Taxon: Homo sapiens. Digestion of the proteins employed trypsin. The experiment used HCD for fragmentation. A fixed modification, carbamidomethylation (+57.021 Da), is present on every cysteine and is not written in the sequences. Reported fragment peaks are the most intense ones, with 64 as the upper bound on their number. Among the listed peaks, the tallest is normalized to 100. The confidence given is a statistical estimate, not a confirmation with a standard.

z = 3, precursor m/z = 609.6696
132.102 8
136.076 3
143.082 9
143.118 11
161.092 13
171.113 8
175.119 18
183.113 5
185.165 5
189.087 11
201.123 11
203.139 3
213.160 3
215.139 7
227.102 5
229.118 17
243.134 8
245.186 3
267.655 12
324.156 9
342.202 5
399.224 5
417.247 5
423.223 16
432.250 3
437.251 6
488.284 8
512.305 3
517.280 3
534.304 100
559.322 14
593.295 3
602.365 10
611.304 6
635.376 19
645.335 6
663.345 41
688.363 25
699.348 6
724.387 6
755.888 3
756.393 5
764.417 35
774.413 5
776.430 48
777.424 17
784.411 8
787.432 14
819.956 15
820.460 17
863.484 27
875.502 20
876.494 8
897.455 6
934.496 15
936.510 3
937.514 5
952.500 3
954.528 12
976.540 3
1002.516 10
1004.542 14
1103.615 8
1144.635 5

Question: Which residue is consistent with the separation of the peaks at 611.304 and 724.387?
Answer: Delta = 113.083; match: leucine or isoleucine (L/I) (residue mass 113.084).

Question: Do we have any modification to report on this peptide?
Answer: The answer is no.

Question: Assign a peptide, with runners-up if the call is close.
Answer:
- STPPEVIVEVLEPYVR [99%]

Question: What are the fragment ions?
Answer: y4 534.304; y6 776.430; y5 663.345; y7 875.502; int. PPEVIV 635.376; y1 175.119; y14++ iso1 820.460; int. EV 229.118; int. PPEV 423.223; y14++ 819.956; b9-H2O 934.496; y8 1004.542; a2 161.092; y4++ 267.655; int. EV-CO 201.123; b2 189.087; int. PPE 324.156; y9 1103.615; int. LE 243.134; int. LE-CO 215.139; y5-H2O 645.335; y3 437.251; b7 724.387; b6 611.304; int. PE 227.102; int. VI-CO 185.165; int. EVI 342.202; Y immonium 136.076; int. VI 213.160; b6-H2O 593.295; b9 952.500; y4-NH3 517.280

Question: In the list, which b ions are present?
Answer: b2, b6, b7 and b9.

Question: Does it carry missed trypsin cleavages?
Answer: No missed sites.